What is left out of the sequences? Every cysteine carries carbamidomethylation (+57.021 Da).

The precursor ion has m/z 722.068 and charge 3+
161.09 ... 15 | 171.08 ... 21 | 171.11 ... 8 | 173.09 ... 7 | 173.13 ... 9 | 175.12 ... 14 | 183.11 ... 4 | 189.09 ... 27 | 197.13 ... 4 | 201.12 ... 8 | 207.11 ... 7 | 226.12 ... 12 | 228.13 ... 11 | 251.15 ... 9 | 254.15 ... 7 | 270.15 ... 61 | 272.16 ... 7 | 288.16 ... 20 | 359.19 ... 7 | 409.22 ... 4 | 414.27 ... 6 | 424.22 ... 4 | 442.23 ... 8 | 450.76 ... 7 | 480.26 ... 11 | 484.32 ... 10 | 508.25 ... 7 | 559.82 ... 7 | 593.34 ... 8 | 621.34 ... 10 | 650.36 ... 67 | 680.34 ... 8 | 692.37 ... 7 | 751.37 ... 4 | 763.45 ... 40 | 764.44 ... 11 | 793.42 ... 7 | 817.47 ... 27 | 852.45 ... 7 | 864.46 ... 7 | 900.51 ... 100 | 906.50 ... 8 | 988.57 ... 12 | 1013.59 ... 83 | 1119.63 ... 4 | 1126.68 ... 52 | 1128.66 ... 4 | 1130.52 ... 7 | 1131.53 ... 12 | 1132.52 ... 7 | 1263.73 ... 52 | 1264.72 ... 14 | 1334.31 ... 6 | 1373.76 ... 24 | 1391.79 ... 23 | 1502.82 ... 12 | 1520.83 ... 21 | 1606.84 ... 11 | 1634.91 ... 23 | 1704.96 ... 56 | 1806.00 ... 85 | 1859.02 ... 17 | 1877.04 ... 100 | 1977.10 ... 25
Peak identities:
y8 900.51
y17 1877.04
y16 1806.00
y9 1013.59
y6 650.36
b3-18 270.15
y15 1704.96
y11 1263.73
y10 1126.68
y7 763.45
b2 189.09
y14^2 817.47
y12 1391.79
y13 1520.83
b2-18 171.08
b3 288.16
y17-18 1859.02
a2 161.09
y1 175.12
y13-18 1502.82
y4 480.26
internal TV-28 173.13
internal HL 251.15
internal TV 201.12
b5-18 442.23
y5 593.34
internal VA 171.11
y8^2 450.76
b4 359.19
internal TVA-18 254.15
internal TVA 272.16
b13-18^2 692.37
internal LEQH 508.25
internal AT 173.09
y3 409.22
internal TV-18 183.11
Rank 1: STVATALEQHLIHLGLAAYR
ID confidence: 99%
Other candidates: -
Modifications: none
Calculated mass: 2163.1800 Da
Bonds covered: 17 of 19
Protein match: Adenylyl-sulfate kinase (BJF96_g7564, A0A2J8BWN4)
Protein positions: 38-57
Taxon: Verticillium dahliae
Stretches of unproven order: S1-T2, A18-Y19

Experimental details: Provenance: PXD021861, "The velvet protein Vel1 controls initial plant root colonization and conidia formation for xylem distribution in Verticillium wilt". The sample is from Verticillium dahliae JR2. Sample details: strain: JR2; material: mycelium; medium: potato dextrose medium; time: 72 h growth; extract: GFP-Trap affinity pull-down. Digested with trypsin. Instrument: Q Exactive HF. Fragment m/z values are singly charged equivalents where a charge could be assigned, and as recorded otherwise.